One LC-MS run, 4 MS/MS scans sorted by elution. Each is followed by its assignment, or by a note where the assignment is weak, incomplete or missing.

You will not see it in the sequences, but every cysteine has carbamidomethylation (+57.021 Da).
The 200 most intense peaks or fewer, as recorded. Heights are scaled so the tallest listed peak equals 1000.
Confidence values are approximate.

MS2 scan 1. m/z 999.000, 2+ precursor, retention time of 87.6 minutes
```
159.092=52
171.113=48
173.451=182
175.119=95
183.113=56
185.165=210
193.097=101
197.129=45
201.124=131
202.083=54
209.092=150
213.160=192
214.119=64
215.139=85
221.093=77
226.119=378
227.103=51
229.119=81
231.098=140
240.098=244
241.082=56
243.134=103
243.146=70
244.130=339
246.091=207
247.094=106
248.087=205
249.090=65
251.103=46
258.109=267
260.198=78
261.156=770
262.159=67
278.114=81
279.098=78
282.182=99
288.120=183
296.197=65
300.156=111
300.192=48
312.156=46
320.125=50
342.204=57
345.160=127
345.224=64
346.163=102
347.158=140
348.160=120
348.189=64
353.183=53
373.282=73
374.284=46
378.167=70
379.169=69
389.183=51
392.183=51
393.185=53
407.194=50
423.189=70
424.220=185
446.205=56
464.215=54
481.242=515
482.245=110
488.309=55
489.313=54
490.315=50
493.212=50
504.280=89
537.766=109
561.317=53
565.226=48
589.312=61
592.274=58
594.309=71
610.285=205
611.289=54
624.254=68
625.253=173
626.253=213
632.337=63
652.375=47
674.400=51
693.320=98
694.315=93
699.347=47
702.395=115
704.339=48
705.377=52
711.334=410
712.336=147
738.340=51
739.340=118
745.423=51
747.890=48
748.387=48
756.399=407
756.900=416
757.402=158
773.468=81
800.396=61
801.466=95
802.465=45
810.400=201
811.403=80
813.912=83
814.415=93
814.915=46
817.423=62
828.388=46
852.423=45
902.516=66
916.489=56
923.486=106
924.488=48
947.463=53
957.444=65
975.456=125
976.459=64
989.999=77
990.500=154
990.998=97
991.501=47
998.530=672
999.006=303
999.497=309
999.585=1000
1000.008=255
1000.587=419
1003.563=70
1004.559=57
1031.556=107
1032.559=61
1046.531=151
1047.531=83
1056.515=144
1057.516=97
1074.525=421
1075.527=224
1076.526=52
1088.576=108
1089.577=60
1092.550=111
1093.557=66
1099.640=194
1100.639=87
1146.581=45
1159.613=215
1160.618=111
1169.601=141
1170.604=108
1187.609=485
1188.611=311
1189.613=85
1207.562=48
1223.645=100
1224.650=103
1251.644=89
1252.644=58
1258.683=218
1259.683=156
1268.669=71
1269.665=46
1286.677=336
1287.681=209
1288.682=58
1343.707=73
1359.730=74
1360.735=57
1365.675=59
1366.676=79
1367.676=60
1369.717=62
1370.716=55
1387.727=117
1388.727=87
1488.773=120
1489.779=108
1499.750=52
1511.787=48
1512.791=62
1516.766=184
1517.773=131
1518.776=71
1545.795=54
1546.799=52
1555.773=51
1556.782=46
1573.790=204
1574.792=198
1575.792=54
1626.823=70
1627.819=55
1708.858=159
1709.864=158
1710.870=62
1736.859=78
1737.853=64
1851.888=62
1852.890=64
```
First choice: EQLN(+0.98)GREFVIVTEGYNK (fairly confident)
Calculated mass: 1995.9902 Da
Backbone bonds with an ion: 13 of 16
Neutral mass: 1995.985 Da
Marked peaks:
mz,ion
183.113,VT-H2O internal
185.165,VI-CO internal
193.097,GY-CO internal
201.124,VT internal
213.160,VI internal
221.093,GY internal
229.119,LN(+0.98) internal
231.098,TE internal
240.098,b2-H2O
241.082,b2-NH3
243.146,y2-H2O
244.130,y2-NH3
258.109,b2
261.156,y2
262.159,y2 M+1
278.114,YN internal
288.120,TEG internal
353.183,b3-H2O
407.194,y3-NH3
424.220,y3
464.215,y4-NH3
481.242,y4
482.245,y4 M+1
537.766,b9^2+
592.274,y5-H2O
594.309,b10^2+
610.285,y5
611.289,y5 M+1
693.320,y6-H2O
699.347,b6
711.334,y6
712.336,y6 M+1
747.890,y13-NH3^2+
748.387,y13-NH3^2+ M+1
756.399,y13^2+
756.900,y13^2+ M+1
757.402,y13^2+ M+2
800.396,a7
810.400,y7
811.403,y7 M+1
813.912,y14^2+
814.415,y14^2+ M+1
814.915,y14^2+ M+2
828.388,b7
923.486,y8
924.488,y8 M+1
947.463,a8
957.444,b8-H2O
975.456,b8
976.459,b8 M+1
989.999,p-H2O^2+
990.500,p-NH3^2+
990.998,p-NH3^2+ M+1
991.501,p-NH3^2+ M+2
999.006,p^2+
1046.531,a9
1047.531,a9 M+1
1056.515,b9-H2O
1057.516,b9-H2O M+1
1074.525,b9
1075.527,b9 M+1
1076.526,b9 M+2
1159.613,a10
1160.618,a10 M+1
1187.609,b10
1188.611,b10 M+1
1189.613,b10 M+2
1258.683,a11
1259.683,a11 M+1
1268.669,b11-H2O
1269.665,b11-H2O M+1
1286.677,b11
1287.681,b11 M+1
1288.682,b11 M+2
1359.730,a12
1360.735,a12 M+1
1369.717,b12-H2O
1370.716,b12-H2O M+1
1387.727,b12
1388.727,b12 M+1
1488.773,a13
1489.779,a13 M+1
1499.750,b13-NH3
1511.787,y13
1512.791,y13 M+1
1516.766,b13
1517.773,b13 M+1
1518.776,b13 M+2
1545.795,a14
1546.799,a14 M+1
1555.773,b14-H2O
1556.782,b14-H2O M+1
1573.790,b14
1574.792,b14 M+1
1575.792,b14 M+2
1626.823,y14
1627.819,y14 M+1
1708.858,a15
1709.864,a15 M+1
1710.870,a15 M+2
1736.859,b15
1737.853,b15 M+1

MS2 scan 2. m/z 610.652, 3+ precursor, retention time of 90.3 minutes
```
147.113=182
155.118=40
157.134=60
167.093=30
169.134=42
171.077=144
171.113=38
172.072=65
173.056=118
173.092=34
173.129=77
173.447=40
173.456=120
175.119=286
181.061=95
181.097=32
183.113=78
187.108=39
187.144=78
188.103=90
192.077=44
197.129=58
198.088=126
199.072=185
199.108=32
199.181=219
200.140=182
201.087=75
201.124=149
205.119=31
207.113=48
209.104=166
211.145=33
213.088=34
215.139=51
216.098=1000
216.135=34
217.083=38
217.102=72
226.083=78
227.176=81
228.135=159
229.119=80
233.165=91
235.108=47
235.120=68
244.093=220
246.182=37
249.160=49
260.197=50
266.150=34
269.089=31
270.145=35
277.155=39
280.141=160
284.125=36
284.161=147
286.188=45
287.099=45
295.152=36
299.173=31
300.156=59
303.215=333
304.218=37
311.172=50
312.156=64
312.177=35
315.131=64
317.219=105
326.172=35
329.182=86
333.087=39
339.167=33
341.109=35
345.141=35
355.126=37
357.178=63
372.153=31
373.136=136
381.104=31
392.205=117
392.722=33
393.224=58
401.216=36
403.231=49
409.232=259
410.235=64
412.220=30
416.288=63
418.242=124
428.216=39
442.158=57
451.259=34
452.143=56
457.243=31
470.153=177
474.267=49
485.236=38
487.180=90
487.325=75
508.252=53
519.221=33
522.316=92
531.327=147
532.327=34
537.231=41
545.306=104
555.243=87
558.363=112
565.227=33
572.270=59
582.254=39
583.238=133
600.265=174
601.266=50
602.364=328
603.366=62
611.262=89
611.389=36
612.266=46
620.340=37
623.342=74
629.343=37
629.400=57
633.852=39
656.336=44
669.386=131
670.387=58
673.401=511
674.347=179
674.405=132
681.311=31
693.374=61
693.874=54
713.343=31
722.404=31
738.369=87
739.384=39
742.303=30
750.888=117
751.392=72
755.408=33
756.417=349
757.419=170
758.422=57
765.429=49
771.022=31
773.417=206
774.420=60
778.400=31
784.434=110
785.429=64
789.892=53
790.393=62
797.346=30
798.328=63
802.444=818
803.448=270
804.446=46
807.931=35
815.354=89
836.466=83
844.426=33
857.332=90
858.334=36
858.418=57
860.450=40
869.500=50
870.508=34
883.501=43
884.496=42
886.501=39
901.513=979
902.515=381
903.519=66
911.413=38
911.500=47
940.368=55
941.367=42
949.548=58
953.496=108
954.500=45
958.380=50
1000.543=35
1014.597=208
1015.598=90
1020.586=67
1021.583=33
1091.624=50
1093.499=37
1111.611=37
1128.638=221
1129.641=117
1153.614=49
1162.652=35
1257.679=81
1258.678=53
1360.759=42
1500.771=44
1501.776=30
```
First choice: DGNYIISISKDSEFLK isolated at M+1 (fairly confident)
Calculated mass: 1827.9254 Da
Backbone bonds with an ion: 9 of 15
Neutral mass: 1828.934 Da (M+1 peak)
Marked peaks:
mz,ion
147.113,y1
173.056,b2
260.197,y2
269.089,b3-H2O
287.099,b3
623.342,y5
633.852,y11^2+
738.369,y6
953.496,y8
954.500,y8 M+1
1153.614,y10

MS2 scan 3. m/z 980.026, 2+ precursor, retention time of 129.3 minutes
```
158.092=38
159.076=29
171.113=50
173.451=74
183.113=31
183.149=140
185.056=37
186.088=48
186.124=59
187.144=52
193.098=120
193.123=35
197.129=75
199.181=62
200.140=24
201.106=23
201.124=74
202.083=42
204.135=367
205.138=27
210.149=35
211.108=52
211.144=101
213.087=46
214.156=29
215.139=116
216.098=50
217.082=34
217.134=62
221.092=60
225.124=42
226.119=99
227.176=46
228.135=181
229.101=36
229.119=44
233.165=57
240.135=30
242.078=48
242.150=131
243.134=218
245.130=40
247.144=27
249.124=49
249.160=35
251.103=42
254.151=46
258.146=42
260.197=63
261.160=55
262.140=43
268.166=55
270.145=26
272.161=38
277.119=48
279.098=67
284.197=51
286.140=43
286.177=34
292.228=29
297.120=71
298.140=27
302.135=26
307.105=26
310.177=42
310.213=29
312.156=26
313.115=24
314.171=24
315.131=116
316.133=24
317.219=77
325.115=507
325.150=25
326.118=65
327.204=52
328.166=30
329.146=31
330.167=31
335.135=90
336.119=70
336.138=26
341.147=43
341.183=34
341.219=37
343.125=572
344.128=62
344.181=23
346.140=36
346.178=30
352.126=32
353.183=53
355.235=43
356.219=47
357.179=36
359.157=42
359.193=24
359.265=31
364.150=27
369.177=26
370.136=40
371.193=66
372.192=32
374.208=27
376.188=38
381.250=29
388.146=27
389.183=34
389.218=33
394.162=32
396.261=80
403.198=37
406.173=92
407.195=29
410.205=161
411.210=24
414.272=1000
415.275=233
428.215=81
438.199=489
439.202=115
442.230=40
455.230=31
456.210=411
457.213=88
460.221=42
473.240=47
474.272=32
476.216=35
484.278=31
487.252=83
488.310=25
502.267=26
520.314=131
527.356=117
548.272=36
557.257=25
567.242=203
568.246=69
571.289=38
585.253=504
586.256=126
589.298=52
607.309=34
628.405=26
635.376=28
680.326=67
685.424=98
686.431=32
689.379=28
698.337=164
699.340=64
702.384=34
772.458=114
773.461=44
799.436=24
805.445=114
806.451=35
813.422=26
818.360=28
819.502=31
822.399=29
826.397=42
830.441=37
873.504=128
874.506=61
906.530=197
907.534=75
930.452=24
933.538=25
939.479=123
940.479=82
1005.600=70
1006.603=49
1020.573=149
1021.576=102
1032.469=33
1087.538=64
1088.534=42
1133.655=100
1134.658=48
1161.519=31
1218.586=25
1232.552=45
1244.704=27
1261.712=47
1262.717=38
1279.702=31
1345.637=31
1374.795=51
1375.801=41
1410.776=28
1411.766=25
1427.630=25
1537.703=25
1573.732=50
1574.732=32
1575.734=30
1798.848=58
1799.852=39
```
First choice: unidentified
Neutral mass: 1958.037 Da

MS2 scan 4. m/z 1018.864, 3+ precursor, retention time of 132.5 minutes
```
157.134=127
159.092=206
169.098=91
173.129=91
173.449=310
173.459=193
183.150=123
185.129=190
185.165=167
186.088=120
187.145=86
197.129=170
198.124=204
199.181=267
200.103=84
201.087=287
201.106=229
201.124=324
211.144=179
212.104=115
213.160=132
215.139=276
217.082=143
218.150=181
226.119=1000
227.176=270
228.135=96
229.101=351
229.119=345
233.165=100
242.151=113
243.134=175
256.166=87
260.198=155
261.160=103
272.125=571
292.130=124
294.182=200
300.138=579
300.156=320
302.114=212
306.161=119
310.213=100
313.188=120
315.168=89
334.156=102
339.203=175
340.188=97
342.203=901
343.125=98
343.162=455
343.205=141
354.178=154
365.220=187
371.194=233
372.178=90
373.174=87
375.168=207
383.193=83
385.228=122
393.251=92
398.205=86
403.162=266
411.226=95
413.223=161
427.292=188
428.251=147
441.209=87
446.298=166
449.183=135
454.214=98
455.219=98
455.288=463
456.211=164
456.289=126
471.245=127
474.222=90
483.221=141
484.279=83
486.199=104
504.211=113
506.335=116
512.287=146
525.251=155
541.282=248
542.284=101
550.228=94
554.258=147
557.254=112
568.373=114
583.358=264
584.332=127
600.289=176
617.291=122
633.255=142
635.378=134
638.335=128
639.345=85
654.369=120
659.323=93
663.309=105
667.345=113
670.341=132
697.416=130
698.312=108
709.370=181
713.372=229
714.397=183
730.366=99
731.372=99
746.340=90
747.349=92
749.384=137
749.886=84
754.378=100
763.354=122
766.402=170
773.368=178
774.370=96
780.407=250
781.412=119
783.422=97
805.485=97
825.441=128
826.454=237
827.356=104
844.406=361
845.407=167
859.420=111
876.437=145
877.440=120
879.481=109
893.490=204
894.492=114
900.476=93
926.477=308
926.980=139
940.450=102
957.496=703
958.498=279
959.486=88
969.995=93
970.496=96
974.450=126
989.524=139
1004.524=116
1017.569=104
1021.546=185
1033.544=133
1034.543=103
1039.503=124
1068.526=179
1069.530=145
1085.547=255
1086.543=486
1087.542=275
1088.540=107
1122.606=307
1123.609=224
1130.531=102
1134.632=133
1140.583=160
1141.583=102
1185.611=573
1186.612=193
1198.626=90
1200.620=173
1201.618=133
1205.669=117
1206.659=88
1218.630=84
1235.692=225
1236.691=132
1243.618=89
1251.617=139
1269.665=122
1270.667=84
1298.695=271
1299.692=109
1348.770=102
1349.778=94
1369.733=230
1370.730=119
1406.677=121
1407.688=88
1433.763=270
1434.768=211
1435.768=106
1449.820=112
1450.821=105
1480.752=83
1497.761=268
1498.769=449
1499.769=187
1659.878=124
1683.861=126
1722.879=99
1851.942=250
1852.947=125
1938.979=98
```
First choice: LLDLIEEYQTIPQPMAIQIANM(+15.99)FFAK isolated at M+1 (confident)
Calculated mass: 3052.5654 Da
Backbone bonds with an ion: 20 of 25
Neutral mass: 3053.570 Da (M+1 peak)
Marked peaks:
mz,ion
199.181,a2
201.124,y2-NH3
218.150,y2
227.176,b2
300.138,PMA internal
313.188,AIQ internal
339.203,IPQ internal
342.203,b3
343.205,b3 M+1
365.220,y3
372.178,IEE internal
413.223,PMAI internal
427.292,a4
454.214,PQPM internal
455.288,b4
456.289,b4 M+1
471.245,DLIE internal
512.287,y4
525.251,PQPMA internal
541.282,PMAIQ internal
542.284,PMAIQ internal M+1
568.373,b5
638.335,PQPMAI internal
654.369,PMAIQI internal
659.323,y5
697.416,b6
709.370,y6-CH4SO
749.384,y13^2+
749.886,y13^2+ M+1
773.368,y6
774.370,y6 M+1
780.407,y7-CH4SO
781.412,y7-CH4SO M+1
826.454,b7
844.406,y7
845.407,y7 M+1
893.490,y8-CH4SO
894.492,y8-CH4SO M+1
957.496,y8
958.498,y8 M+1
989.524,b8
1021.546,y9-CH4SO
1068.526,y9-NH3
1069.530,y9-NH3 M+1
1085.547,y9
1086.543,y9 M+1
1087.542,y9 M+2
1088.540,y9 M+3
1134.632,y10-CH4SO
1198.626,y10
1200.620,b10-H2O
1201.618,b10-H2O M+1
1205.669,y11-CH4SO
1218.630,b10
1243.618,y21^2+
1269.665,y11
1270.667,y11 M+1
1433.763,y13-CH4SO
1434.768,y13-CH4SO M+1
1435.768,y13-CH4SO M+2
1497.761,y13
1498.769,y13 M+1
1499.769,y13 M+2
1722.879,y15

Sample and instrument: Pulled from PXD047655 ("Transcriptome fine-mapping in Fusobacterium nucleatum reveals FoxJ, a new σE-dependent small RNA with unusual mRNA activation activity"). The sample was sourced from Fusobacterium nucleatum subsp. nucleatum ATCC 23726. Sample conditions: strain: ATCC 23726; material: cells; genome: NZ_CP028109.1. Protease for the digest: trypsin. Acquisition details: instrument Orbitrap Fusion, fragmentation HCD.